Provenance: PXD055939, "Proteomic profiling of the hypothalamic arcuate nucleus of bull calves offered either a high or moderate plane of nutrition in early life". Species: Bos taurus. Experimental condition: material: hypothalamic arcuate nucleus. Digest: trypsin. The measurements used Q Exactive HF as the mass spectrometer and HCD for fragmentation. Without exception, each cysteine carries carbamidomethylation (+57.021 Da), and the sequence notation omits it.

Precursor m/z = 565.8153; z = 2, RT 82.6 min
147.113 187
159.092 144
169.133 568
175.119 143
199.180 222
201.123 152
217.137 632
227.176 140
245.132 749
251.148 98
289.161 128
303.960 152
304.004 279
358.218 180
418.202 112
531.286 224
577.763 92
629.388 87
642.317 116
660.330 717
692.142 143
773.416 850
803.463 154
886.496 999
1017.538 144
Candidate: LMLLELENR, 99%
Modified residues: none
Chemical formula: C49H87N13O15S
Calculated monoisotopic mass: 1129.6165 Da
Error: -0.4 ppm
Backbone bonds with an ion: 8 of 8
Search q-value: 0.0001
Measured neutral mass: 1129.616 Da
Peak annotations: y1 at 175.119, internal LL-CO at 199.180, a2 at 217.137, internal LL at 227.176, b2 at 245.132, y2 at 289.161, b3 at 358.218, y3 at 418.202, y4 at 531.286, y5-H2O at 642.317, y5 at 660.330, y6 at 773.416, y7 at 886.496, y8 at 1017.538